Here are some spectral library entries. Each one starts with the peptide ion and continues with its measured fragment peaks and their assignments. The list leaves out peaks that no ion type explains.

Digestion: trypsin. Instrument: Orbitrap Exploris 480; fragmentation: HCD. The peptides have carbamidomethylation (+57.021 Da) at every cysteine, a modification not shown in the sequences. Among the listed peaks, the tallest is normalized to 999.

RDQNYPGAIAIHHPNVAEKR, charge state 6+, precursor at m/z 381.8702
129.065   40 = GA internal
136.074   999 = imm Y
155.080   94 = PG internal
175.117   163 = y1+
212.100   89 = PN internal
226.115   112 = PGA internal
272.130   158 = b2+
275.122   131 = HH internal
303.211   194 = y2+
313.181   36 = GAIA internal
322.182   54 = AIH internal
339.196   67 = PGAI internal
388.202   46 = IHH internal
398.717   42 = y7-NH3++
400.189   161 = b3+
407.227   125 = y7++
410.235   83 = PGAIA internal
424.563   55 = y11+++
432.249   198 = y3+
466.753   42 = y8-H2O++
467.243   38 = y8-NH3++
475.758   131 = y8++
497.204   73 = b4-NH3+
503.291   151 = y4+
514.229   548 = b4+
544.287   85 = y9++
602.354   63 = y5+
636.347   76 = y11++
716.397   62 = y6+
813.446   233 = y7+
950.503   83 = y8+
Confidence in the match: confident, 99%

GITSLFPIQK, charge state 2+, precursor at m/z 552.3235
120.081   224 = imm F
129.102   184 = y1-H2O+
130.086   158 = y1-NH3+
143.118   999 = a2+
147.113   226 = y1+
171.114   328 = b2+
254.152   83 = b3-H2O+
257.160   85 = y2-H2O+
258.145   174 = y2-NH3+
272.161   63 = b3+
275.173   184 = y2+
339.203   176 = PIQ internal
341.183   102 = b4-H2O+
485.309   774 = y4+
632.379   479 = y5+
745.461   155 = y6+
832.491   167 = y7+
933.541   260 = y8+
Confidence in the match: fairly confident, 90%

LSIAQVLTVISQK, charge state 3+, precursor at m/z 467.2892
129.101   116 = y1-H2O+
147.112   156 = y1+
173.126   660 = a2+
200.101   271 = AQ internal
201.121   685 = b2+
258.143   180 = y2-NH3+
275.167   151 = y2+
296.193   190 = b3-H2O+
299.168   142 = AQV internal
313.184   149 = IAQ internal
314.202   214 = b3+
362.198   720 = y3+
385.237   204 = b4+
475.279   646 = y4+
499.294   116 = y9-H2O++
513.291   197 = b5+
574.350   429 = y5+
594.358   151 = b6-H2O+
612.365   149 = b6+
675.393   999 = y6+
770.465   145 = y7-H2O+
788.480   185 = y7+
Confidence in the match: confident, 99%

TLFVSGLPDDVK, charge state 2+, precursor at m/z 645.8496
120.079   528 = imm F
129.101   226 = y1-H2O+
147.111   85 = y1+
187.142   999 = a2+
215.136   734 = b2+
219.146   205 = FV-CO internal
247.142   100 = FV internal
328.108   189 = PDD internal
362.203   233 = b3+
427.181   98 = PDDV internal
573.279   631 = y5+
686.369   115 = y6+
743.388   221 = y7+
830.414   656 = y8+
929.487   213 = y9+
1076.545   222 = y10+
Confidence in the match: confident, 99%

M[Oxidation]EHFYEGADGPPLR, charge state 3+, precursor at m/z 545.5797
120.080   164 = imm F
127.085   160 = GP-CO internal
129.064   115 = GA internal
136.074   491 = imm Y
155.080   111 = GP internal
159.074   80 = EG-CO internal
175.117   305 = y1+
187.068   127 = EG internal
241.655   430 = y4++
244.091   64 = GAD internal
285.131   79 = HF internal
288.201   57 = y2+
368.226   60 = y3-NH3+
385.251   770 = y3+
396.128   50 = b3-H2O+
414.136   211 = b3+
455.668   52 = b7++
465.277   76 = y4-NH3+
482.303   598 = y4+
497.210   132 = b4-CH4SO+
522.299   55 = y5-NH3+
533.208   154 = a4+
539.324   999 = y5+
561.205   235 = b4+
636.343   175 = y6-H2O+
654.351   489 = y6+
696.272   75 = a5+
724.265   232 = b5+
764.398   130 = y8-H2O+
782.405   112 = y8+
853.310   87 = b6+
892.315   49 = b7-H2O+
910.332   269 = b7+
Confidence in the match: confident, 98%